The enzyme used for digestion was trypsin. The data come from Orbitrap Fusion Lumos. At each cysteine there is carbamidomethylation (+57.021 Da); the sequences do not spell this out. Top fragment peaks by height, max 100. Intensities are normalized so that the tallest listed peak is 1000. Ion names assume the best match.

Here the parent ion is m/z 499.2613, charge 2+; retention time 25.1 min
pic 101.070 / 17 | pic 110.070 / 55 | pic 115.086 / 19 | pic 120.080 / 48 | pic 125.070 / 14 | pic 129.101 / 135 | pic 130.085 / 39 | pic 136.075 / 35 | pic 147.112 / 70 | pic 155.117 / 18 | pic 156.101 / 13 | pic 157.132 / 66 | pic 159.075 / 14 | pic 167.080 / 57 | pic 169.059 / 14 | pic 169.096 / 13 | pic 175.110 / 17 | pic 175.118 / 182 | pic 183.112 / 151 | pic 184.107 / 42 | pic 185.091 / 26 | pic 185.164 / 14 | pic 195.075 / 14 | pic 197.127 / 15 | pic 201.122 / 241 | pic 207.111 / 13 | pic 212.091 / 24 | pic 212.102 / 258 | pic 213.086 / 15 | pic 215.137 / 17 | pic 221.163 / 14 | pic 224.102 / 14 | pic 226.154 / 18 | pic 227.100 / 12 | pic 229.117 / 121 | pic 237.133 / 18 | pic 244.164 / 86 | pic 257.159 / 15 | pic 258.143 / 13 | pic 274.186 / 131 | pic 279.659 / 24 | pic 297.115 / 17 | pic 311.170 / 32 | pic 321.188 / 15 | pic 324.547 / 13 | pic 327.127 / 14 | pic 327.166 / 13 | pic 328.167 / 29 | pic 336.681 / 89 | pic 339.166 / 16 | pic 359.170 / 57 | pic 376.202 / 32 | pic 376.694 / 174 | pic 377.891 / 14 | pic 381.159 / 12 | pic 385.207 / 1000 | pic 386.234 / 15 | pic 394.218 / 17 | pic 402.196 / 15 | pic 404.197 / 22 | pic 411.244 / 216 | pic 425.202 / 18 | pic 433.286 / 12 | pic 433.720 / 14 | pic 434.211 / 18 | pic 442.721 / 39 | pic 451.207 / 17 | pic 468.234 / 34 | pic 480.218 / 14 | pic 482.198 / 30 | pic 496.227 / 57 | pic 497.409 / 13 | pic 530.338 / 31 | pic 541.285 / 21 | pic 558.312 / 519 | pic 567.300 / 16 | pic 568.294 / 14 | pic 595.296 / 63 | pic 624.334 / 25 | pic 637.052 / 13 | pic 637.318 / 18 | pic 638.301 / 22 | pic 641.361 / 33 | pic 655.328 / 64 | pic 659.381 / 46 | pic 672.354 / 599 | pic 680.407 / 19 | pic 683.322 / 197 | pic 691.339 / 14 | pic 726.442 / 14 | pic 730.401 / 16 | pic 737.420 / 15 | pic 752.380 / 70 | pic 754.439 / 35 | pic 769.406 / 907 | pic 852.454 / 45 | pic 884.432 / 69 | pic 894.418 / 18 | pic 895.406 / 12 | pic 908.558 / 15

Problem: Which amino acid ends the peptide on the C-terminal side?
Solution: That is arginine (R).

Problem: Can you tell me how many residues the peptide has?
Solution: 8 residues in total.

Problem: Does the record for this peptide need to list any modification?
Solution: None.

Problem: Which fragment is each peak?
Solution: 175.118 y(1) | 274.186 y(2) | 411.244 y(3) | 558.312 y(4) | 279.659 y(4) 2+ | 672.354 y(5) | 336.681 y(5) 2+ | 769.406 y(6) | 385.207 y(6) 2+ | 884.432 y(7) | 442.721 y(7) 2+ | 229.117 b(2) | 257.159 y(2)-NH3 | 394.218 y(3)-NH3 | 541.285 y(4)-NH3 | 655.328 y(5)-NH3 | 328.167 y(5)-NH3 2+ | 752.380 y(6)-NH3 | 376.694 y(6)-NH3 2+ | 434.211 y(7)-NH3 2+ | 201.122 a(2) | 184.107 internal PN-CO | 185.091 internal DP-CO | 212.102 internal PN | 213.086 internal DP | 237.133 internal HV | 327.127 internal DPN | 359.170 internal PNF | 496.227 internal PNFH | 595.296 internal PNFHV | 110.070 imm(H) | 120.080 imm(F)

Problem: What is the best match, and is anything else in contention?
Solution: LDPNFHVR - very high, 99%

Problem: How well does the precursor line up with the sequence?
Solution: Theoretical m/z = 499.2643, thus error = -6.1 ppm.

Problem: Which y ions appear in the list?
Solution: y1, y2, y3, y4, y5, y6 and y7.

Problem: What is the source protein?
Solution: Thioesterase-like protein (Fjoh_2629, A5FGK9), residues 15 to 22.

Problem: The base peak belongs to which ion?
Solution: What appears at m/z 385.207 is y(6) 2+, namely the last 6 residues (PNFHVR), charge 2+.